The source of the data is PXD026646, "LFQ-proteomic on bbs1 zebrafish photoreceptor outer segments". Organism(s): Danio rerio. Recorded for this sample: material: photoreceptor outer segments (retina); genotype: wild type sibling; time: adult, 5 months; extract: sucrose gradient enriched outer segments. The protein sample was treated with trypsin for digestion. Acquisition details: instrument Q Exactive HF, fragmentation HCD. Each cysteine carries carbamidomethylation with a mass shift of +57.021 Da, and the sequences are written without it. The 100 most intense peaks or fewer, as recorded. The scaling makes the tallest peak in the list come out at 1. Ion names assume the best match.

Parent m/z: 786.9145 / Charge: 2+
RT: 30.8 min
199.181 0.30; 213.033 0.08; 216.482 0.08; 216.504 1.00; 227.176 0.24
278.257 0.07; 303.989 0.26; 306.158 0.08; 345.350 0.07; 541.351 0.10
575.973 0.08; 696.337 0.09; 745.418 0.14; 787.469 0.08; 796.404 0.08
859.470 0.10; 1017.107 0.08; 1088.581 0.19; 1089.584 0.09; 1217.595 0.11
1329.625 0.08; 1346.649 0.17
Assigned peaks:
745.418 → y6
859.470 → y7
1088.581 → y9
1217.595 → y10
1346.649 → y11
227.176 → b2
1329.625 → y11-NH3
199.181 → a2
1089.584 → y9 isotope
Call: LIEETQNTQQLQK, probable
Calculated monoisotopic mass: 1571.8155 Da
Precursor mass error: -0.7 ppm
Share of listed intensity explained: 40%
Bond coverage: 5 of 12
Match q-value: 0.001
Protein match: Uncharacterized protein map1ab isoform X1 (map1ab, A0AC58IY35)